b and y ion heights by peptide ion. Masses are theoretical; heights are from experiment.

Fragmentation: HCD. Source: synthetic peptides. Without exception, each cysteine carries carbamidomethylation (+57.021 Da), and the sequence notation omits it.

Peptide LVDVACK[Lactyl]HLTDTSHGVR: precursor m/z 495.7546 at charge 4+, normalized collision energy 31
175.119 29 y1
213.160 100 b2
274.187 3 y2
278.154 18 y5^2
328.187 21 b3
328.677 28 y6^2
329.174 46 y9^3
331.209 65 y3
370.199 31 b9^3
429.723 9 b7^2
436.715 14 y8^2
468.268 38 y4
493.257 17 y9^2
498.253 10 b8^2
555.300 31 y5
561.786 42 y10^2
656.347 46 y6
661.844 32 y11^2
771.374 34 y7
872.422 46 y8
933.960 9 y16^2
985.506 26 y9
1122.565 26 y10

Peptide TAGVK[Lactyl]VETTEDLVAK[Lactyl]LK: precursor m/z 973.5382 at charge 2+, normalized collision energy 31
147.113 50 y1
230.114 100 b3
260.197 35 y2
329.182 30 b4
460.313 9 y3
529.298 21 b5
531.350 22 y4
630.419 6 y5
743.503 48 y6
809.451 6 y13^2
858.457 15 b8
987.572 3 y8
1088.547 22 b10
1088.620 3 y9
1189.667 29 y10
1318.710 87 y11
1417.778 56 y12
1617.895 18 y13
1773.984 3 y15

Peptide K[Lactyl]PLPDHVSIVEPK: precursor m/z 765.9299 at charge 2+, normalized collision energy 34
147.113 15 y1
244.166 100 y2
298.176 26 b2
373.208 5 y3
380.703 3 b6^2
411.260 88 b3
430.237 4 b7^2
454.764 3 y8^2
472.277 6 y4
473.753 12 b8^2
508.313 1 b4
512.277 1 y9^2
530.295 3 b9^2
560.803 17 y10^2
579.830 2 b10^2
585.361 2 y5
617.346 6 y11^2
623.340 6 b5
644.351 1 b11^2
665.872 6 y12^2
672.393 12 y6
760.399 8 b6
771.461 4 y7
859.467 13 b7
908.520 10 y8
946.499 9 b8
1023.547 4 y9
1059.583 12 b9
1120.600 49 y10
1158.652 17 b10
1233.684 10 y11
1287.694 34 b11
1330.737 7 y12

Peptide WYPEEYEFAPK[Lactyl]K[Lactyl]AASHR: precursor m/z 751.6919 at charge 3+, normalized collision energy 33
175.119 15 y1
200.109 1 y3^2
312.178 5 y2
350.150 6 b2
371.204 2 y6^2
399.210 10 y3
470.247 13 y4
471.262 3 y7^2
519.788 46 y8^2
541.284 25 y5
555.307 7 y9^2
628.841 3 y10^2
693.362 1 y11^2
741.400 20 y6
774.894 4 y12^2
839.415 3 y13^2
903.936 3 y14^2
941.516 8 y7
952.463 14 y15^2
1038.569 100 y8
1109.606 33 y9
1256.675 25 y10
1385.717 11 y11
1548.781 6 y12
1677.823 3 y13

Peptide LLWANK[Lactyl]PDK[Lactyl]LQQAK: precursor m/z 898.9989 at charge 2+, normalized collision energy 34
147.113 12 y1
218.150 7 y2
227.175 13 b2
346.208 7 y3
413.255 13 b3
474.267 10 y4
484.292 7 b4
500.277 3 y8^2
587.351 6 y5
598.335 2 b5
787.467 12 y6
790.428 2 b12^2
798.451 3 b6
902.494 5 y7
999.547 100 y8
1199.663 14 y9
1313.706 18 y10
1384.743 16 y11
1570.822 3 y12